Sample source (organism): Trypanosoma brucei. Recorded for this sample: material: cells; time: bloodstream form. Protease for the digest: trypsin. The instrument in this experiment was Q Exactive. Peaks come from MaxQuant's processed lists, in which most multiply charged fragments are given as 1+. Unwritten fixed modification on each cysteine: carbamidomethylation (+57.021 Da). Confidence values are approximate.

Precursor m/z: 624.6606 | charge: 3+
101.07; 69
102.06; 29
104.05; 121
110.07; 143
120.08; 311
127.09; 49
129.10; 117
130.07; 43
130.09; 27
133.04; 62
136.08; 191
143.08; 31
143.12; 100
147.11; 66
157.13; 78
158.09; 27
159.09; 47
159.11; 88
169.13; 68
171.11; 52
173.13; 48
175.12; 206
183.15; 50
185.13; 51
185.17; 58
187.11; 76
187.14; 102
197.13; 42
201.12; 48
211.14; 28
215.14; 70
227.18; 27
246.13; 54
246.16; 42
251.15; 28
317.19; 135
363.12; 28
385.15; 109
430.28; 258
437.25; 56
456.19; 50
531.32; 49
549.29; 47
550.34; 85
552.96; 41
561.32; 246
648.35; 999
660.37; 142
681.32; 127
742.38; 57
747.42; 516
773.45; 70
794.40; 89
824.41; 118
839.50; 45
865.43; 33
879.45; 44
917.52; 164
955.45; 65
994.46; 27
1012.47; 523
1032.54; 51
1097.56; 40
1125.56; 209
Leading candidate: SVLHLGCGMGLVSMIAAR
Probability: 99%
Precursor error: +1.1 ppm; Intensity explained: 64%; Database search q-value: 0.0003; From protein: Arginine N-methyltransferase, putative (Tb10.70.3860, Q38BP3); Residues: 144-161; Precursor neutral mass: 1870.960 Da
Peak labels:
| m/z | ion |
|---|---|
| 648.35 | y6 |
| 1012.47 | b10 |
| 747.42 | y7 |
| 430.28 | y4 |
| 561.32 | y5 |
| 1125.56 | b11 |
| 175.12 | y1 |
| 917.52 | y9 |
| 110.07 | Imm-H |
| 317.19 | y3 |
| 104.05 | Imm-M |
| 824.41 | b8 |
| 143.12 | int(LG-CO) |
| 159.11 | a2 |
| 550.34 | b5 |
| 157.13 | int(IA-CO) |
| 187.11 | b2 |
| 955.45 | b9 |
| 133.04 | Imm-C(cam) |
| 437.25 | b4 |
| 171.11 | int(LG) |
| 185.13 | int(IA) |
| 246.16 | y2 |
| 1097.56 | a11 |
| 143.08 | int(AA) |
| 251.15 | int(LH) |
| 158.09 | y1-NH3 |
| 994.46 | b10-H2O |